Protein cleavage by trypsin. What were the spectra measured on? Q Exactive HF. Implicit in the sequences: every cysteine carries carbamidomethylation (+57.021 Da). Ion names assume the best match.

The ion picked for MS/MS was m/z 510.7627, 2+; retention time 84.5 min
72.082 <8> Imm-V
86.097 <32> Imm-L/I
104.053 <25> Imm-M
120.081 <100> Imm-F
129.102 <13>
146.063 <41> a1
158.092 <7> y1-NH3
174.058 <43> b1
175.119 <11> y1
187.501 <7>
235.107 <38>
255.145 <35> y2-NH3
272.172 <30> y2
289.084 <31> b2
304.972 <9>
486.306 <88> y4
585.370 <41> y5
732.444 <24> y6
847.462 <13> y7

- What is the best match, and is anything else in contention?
  (+42.01)-MDFVTLPR
P(correct): 99%